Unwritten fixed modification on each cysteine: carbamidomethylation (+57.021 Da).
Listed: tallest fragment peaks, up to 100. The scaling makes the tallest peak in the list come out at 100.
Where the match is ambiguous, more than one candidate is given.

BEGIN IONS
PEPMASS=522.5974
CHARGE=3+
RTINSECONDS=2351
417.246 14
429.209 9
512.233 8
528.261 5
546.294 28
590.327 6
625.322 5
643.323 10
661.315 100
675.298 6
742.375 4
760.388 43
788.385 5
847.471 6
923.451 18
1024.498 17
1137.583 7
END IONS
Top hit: GELEITYVDEELR (confidence 99%)
PTMs: none
Elemental formula: C68H108N16O26
Theoretical neutral mass: 1564.7621 Da
Precursor mass error: +5.3 ppm
Intensity explained: 86%
Bond coverage: 7 of 12
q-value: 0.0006
Measured neutral mass: 1564.770 Da
Order not fixed by the main ion series: G1-E4, E11-R13
What each peak is:
ion	m/z
y3	417.246
y4	546.294
y5	661.315
y6	760.388
y7	923.451
y8	1024.498
y9	1137.583
b6	643.323
y6-H2O	742.375
b6-H2O	625.322
b7-H2O	788.385

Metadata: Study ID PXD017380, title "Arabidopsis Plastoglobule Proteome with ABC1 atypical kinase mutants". The sample originates from Arabidopsis thaliana. Sample conditions: strain: Col-0; time: 2.5 weeks growth; medium: soil, 16 hour photoperiod. Proteins were cut into peptides with trypsin. Note that the instrument was Q Exactive.